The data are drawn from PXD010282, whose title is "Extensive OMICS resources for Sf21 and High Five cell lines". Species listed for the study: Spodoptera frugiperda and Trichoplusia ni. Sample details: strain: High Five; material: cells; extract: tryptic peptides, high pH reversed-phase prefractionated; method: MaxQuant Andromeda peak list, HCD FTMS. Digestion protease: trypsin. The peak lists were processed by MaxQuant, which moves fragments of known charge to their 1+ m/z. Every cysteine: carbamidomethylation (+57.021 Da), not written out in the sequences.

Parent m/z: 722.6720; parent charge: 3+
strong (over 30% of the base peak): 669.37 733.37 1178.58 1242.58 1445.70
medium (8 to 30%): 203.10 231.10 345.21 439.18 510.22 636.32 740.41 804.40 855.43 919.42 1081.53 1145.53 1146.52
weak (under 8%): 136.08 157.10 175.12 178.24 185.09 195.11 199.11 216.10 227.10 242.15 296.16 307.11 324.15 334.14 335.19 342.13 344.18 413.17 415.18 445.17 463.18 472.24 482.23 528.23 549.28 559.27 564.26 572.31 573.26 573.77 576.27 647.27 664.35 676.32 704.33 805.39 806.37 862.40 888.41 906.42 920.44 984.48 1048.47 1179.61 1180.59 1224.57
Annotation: y1 +R = 175.12, y5 = 549.28, y6 +S = 636.32, y7 +P = 733.37, y8 +A = 804.40, y9 +D = 919.42, y10 +E = 1048.47, y11 +P = 1145.53, y11++ = 573.26, y12 +P = 1242.58, b2 +TE = 231.10, b3 +I = 344.18, b4 +Q = 472.24, b5 +S = 559.27, y6-CH4SO = 572.31, y7-CH4SO = 669.37, y8-CH4SO = 740.41, y9-CH4SO = 855.43, y10-CH4SO = 984.48, y11-CH4SO = 1081.53, y11-H2O++ = 564.26, y12-CH4SO = 1178.58, y12-H2O = 1224.57, b6-H2O = 704.33, b8-H2O = 906.42, a2 = 203.10, PS-CO internal = 157.10, PS internal = 185.09, PP internal = 195.11, TP internal = 199.11, QS internal = 216.10, PE internal = 227.10, IQ internal = 242.15, TPP internal = 296.16, PPE internal = 324.15, PED internal = 342.13, PEDA internal = 413.17, PPED internal = 439.18, PPEDA internal = 510.22, Y immonium = 136.08
Putative IDs:
1. TEIQSYTTPPEDAPSGM[+15.9949]VAR (prob. 99%)
Modified residues: oxidation on M17
Molecular formula: C91H144N24O35S
Cleavages seen: 13 of 19
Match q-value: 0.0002
Order not fixed by the main ion series: T1-E2, Y6-T8, G16-A19